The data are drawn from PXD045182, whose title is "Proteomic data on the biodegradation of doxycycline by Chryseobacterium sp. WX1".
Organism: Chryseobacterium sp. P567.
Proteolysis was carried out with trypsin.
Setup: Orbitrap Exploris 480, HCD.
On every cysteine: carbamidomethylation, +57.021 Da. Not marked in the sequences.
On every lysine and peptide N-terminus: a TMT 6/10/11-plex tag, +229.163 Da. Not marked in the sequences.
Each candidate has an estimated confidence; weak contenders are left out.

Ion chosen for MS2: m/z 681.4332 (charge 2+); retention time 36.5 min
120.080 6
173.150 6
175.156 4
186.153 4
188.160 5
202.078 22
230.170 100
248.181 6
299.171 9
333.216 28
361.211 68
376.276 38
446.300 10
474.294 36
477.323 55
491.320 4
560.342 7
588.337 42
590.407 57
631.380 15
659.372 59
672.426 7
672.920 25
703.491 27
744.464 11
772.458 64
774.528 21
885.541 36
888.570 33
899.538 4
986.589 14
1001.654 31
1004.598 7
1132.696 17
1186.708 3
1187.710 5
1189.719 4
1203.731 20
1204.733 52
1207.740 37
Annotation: [(230.170, "cleaved tag"), (361.211, "b1"), (772.458, "b5"), (659.372, "b4"), (590.407, "y3"), (477.323, "y2"), (588.337, "b3"), (376.276, "y1"), (474.294, "b2"), (885.541, "b6"), (888.570, "y6"), (1001.654, "y7"), (333.216, "a1"), (703.491, "y4"), (672.920, "precursor-17^2"), (774.528, "y5"), (631.380, "a4"), (986.589, "b7"), (744.464, "a5"), (446.300, "a2"), (299.171, "internal-LNA"), (672.426, "precursor-18^2"), (560.342, "a3")]
Plausible peptides:
- MLNAIITK | secure, 99%
Calculated monoisotopic mass: 1360.8518 Da
Share of listed intensity explained: 79%
Bond coverage: 7 of 7
Source protein: Four helix bundle protein (EU348_12020, A0A411DNC5)
Location: 107-114
Observed mass: 1360.852 Da
Stretches of unproven order: none